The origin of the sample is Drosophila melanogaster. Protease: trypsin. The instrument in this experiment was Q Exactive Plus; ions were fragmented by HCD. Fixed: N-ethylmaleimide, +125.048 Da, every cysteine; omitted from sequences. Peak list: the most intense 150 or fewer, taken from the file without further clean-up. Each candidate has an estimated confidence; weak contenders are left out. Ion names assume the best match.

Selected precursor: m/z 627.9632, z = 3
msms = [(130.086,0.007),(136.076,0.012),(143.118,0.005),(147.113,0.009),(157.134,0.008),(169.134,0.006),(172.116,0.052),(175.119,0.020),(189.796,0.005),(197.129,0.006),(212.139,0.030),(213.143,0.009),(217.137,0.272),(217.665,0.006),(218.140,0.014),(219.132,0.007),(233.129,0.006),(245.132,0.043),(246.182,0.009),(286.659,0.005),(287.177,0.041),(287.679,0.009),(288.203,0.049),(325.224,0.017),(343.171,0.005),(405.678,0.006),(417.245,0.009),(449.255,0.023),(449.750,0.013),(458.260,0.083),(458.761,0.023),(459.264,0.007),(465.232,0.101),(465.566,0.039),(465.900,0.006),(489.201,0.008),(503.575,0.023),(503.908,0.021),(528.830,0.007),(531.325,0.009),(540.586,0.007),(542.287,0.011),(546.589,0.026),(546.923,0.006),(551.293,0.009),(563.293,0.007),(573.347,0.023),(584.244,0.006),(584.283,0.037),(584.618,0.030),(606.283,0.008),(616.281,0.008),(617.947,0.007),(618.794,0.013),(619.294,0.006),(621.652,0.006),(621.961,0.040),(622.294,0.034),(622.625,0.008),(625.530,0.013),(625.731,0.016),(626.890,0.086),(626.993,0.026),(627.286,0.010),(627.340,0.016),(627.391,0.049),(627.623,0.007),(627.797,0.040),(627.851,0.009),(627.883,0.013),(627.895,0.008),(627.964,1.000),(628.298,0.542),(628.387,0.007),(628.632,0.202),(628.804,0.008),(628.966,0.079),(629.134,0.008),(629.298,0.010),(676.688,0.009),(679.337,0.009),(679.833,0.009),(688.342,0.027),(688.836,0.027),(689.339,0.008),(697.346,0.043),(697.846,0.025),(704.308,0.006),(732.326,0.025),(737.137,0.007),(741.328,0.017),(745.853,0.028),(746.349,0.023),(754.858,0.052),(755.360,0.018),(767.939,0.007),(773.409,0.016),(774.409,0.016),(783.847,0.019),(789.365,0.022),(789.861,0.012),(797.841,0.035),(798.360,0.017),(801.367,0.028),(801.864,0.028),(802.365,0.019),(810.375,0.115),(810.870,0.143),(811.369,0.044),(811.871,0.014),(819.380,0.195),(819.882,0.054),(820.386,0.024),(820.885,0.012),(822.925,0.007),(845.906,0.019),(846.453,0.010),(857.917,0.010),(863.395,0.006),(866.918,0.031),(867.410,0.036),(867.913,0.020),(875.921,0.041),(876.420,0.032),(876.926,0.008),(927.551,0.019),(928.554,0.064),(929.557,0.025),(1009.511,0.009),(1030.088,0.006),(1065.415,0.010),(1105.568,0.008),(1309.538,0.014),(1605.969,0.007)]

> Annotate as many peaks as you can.
627.964 -> precursor 3+; 628.298 -> precursor 3+ 13C; 217.137 -> a2; 628.632 -> precursor 3+ 13C2; 819.380 -> y13 2+; 810.870 -> y13-NH3 2+; 810.375 -> y13-H2O 2+; 458.260 -> y7 2+; 628.966 -> precursor 3+ 13C3; 819.882 -> y13 2+ 13C; 754.858 -> y12 2+; 288.203 -> y2; 811.369 -> y13-NH3 2+ 13C; 245.132 -> b2; 697.346 -> y11 2+; 287.177 -> y4 2+; 875.921 -> y14 2+; 621.961 -> precursor-H2O 3+; 584.283 -> y14 3+; 797.841 -> b13 2+; 622.294 -> precursor-H2O 3+ 13C; 876.420 -> y14 2+ 13C; 866.918 -> y14-H2O 2+; 584.618 -> y14 3+ 13C; 745.853 -> y12-H2O 2+; 688.342 -> y11-H2O 2+; 546.589 -> y13 3+; 697.846 -> y11 2+ 13C; 820.386 -> y13 2+ 13C2; 449.255 -> y7-H2O 2+; 503.575 -> y12 3+; 746.349 -> y12-H2O 2+ 13C; 458.761 -> y7 2+ 13C; 573.347 -> y4; 503.908 -> y12 3+ 13C; 175.119 -> y1; 755.360 -> y12 2+ 13C; 1309.538 -> b11; 218.140 -> a2 13C; 811.871 -> y13-NH3 2+ 13C2; 449.750 -> y7-NH3 2+; 136.076 -> imm Y; 820.885 -> y13 2+ 13C3; 542.287 -> y9-H2O 2+; 417.245 -> y3; 551.293 -> y9 2+; 287.679 -> y4 2+ 13C; 489.201 -> b4; 622.625 -> precursor-H2O 3+ 13C2; 876.926 -> y14 2+ 13C2; 459.264 -> y7 2+ 13C2; 546.923 -> y13 3+ 13C; 343.171 -> ADR internal

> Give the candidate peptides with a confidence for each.
MIEDYEADRADRELR
Estimated confidence: 99%